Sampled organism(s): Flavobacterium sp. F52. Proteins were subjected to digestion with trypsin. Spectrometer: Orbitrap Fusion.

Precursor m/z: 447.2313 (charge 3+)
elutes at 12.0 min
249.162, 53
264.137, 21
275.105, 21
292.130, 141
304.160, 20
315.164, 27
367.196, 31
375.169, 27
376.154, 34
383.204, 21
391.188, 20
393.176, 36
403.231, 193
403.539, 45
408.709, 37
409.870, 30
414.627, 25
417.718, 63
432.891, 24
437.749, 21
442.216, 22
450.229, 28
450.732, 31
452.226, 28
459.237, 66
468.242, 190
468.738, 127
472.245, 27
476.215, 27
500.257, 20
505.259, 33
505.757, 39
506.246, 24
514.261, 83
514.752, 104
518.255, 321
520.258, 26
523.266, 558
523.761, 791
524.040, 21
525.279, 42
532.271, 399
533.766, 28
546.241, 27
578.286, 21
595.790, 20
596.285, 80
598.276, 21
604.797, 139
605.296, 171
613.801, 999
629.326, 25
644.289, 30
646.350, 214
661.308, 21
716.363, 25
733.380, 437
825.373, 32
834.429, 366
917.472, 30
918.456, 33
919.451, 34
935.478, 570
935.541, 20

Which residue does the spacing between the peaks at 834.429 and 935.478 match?
gap=101.049; residue=threonine (T); residue mass=101.048

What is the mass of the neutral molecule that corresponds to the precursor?
1338.672 Da, i.e. (m/z − 1.00728) × 3.

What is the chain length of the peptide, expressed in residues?
Length: 11 residues.

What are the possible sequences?
- IYQTTSKDVER, secure

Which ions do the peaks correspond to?
304.160 y2; 403.231 y3; 518.255 y4; 646.350 y5; 733.380 y6; 367.196 y6++; 834.429 y7; 417.718 y7++; 935.478 y8; 468.242 y8++; 532.271 y9++; 613.801 y10++; 629.326 y5-NH3; 315.164 y5-NH3++; 408.709 y7-H2O++; 917.472 y8-H2O; 918.456 y8-NH3; 459.237 y8-H2O++; 523.266 y9-H2O++; 523.761 y9-NH3++; 604.797 y10-H2O++; 919.451 b8-H2O; 249.162 a2; 292.130 int(YQ); 393.176 int(YQT); 605.296 y10-H2O++ isotope